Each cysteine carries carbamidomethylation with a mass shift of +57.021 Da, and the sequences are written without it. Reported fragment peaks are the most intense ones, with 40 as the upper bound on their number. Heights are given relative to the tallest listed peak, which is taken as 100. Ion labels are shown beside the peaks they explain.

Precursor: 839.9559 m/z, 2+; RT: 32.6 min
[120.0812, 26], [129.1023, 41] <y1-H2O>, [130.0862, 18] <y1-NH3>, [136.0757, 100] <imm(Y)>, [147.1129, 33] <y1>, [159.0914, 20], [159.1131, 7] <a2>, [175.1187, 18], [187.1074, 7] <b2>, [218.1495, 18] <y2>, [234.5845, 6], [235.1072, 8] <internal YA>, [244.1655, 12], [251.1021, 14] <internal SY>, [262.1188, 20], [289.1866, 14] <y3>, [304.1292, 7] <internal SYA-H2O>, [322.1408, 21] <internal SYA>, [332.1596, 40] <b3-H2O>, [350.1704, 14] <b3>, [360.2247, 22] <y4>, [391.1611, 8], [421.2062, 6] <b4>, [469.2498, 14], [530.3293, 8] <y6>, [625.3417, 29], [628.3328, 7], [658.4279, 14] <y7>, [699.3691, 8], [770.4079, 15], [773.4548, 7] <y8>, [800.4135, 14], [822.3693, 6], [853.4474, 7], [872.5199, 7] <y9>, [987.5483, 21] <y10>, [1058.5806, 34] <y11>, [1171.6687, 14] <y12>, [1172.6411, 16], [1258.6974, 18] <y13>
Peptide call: VSYASLADVDKAVAAAK
P(correct): 99%
Intensity explained: 69%
Organism: Homo sapiens
Precursor neutral mass: 1677.897 Da
Order not shown by the fragments: V1-S2, A12-V13

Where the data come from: Sample source (organism): Homo sapiens. Recorded for this sample: material: lung tissue; clinical group: lung squamous cell carcinoma tumor; method: label-free LC-MS/MS, Q Exactive, basic reversed-phase fractionation; fraction: bRPLC fraction 09. The proteins underwent trypsin digestion. Fragmentation: HCD.